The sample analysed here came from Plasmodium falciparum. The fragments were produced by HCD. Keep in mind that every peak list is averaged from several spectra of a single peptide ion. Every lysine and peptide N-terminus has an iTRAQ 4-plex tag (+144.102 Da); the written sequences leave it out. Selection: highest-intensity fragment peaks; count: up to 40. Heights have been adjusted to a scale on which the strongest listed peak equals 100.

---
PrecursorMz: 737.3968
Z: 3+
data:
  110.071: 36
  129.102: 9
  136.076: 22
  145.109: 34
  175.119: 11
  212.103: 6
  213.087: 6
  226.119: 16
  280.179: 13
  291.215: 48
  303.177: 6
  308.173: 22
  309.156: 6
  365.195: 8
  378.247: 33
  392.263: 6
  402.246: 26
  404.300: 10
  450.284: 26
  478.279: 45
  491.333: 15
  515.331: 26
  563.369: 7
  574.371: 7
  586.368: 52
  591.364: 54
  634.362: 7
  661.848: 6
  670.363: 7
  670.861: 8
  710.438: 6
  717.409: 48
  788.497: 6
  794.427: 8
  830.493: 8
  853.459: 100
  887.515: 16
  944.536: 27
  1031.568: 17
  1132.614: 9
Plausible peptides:
* YGILFDPQTSGGLMAIVQR (confidence 0.99)
Mods: only the fixed ones; Calculated mass: 2209.1687 Da; Bond coverage: 16 of 18
Marked peaks:
- b6, 853.46
- b4, 591.36
- y5, 586.37
- y6, 717.41
- b3, 478.28
- intact tag, 145.11
- y9, 944.54
- y4, 515.33
- a3, 450.28
- y3, 402.25
- b1, 308.17
- immonium Y, 136.08
- y10, 1031.57
- y8, 887.52
- PQ internal, 226.12
- a1, 280.18
- y1, 175.12
- y11, 1132.61
- y7, 830.49
- y13-17^2, 670.86
- b2, 365.20
- a4, 563.37
- y13-18^2, 670.36
- DP internal, 213.09
- y2, 303.18